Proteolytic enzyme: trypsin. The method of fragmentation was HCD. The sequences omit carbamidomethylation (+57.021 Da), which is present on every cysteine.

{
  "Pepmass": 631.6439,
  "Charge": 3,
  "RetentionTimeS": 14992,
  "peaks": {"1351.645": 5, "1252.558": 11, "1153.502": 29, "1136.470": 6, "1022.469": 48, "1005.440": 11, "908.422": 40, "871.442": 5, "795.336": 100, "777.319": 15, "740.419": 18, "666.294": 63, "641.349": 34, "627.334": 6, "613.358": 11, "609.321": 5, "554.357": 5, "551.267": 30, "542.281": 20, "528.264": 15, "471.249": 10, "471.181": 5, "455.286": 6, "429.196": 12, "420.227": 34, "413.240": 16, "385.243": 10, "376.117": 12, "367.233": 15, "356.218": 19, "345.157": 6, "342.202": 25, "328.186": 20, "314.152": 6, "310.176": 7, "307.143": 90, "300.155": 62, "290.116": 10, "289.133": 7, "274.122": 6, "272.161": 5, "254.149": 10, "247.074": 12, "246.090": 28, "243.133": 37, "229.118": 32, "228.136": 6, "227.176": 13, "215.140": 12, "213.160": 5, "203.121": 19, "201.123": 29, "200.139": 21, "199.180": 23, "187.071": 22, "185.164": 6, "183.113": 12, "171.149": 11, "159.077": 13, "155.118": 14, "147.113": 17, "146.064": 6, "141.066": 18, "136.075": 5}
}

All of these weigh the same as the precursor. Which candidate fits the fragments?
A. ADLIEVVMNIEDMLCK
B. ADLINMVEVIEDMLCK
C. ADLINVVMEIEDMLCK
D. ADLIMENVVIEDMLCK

Choice A, ADLIEVVMNIEDMLCK. How many b and y ions match? 16 for A, 10 for B, 10 for C and 10 for D.

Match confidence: 99%
Ion assignments:
| m/z | ion |
|---|---|
| 147.11 | y1 |
| 159.08 | a2 |
| 187.07 | b2 |
| 199.18 | internal LI-CO |
| 200.14 | internal NI-CO |
| 201.12 | internal DL-CO |
| 215.14 | internal IE-CO |
| 227.18 | internal LI |
| 228.14 | internal NI |
| 229.12 | internal DL |
| 243.13 | internal IE |
| 246.09 | internal MN |
| 247.07 | internal DM |
| 272.16 | a3 |
| 274.12 | internal LC |
| 289.13 | y2-H2O |
| 290.12 | y2-NH3 |
| 300.16 | b3 |
| 307.14 | y2 |
| 310.18 | internal EVV-H2O |
| 328.19 | internal EVV |
| 342.20 | internal DLI |
| 345.16 | internal VMN |
| 356.22 | internal LIE |
| 376.12 | internal EDM |
| 385.24 | a4 |
| 413.24 | b4 |
| 420.23 | y3 |
| 455.29 | internal LIEV |
| 542.28 | b5 |
| 551.27 | y4 |
| 613.36 | a6 |
| 641.35 | b6 |
| 666.29 | y5 |
| 740.42 | b7 |
| 777.32 | y6-H2O |
| 795.34 | y6 |
| 908.42 | y7 |
| 1005.44 | y8-NH3 |
| 1022.47 | y8 |
| 1136.47 | y9-NH3 |
| 1153.50 | y9 |
| 1351.65 | y11 |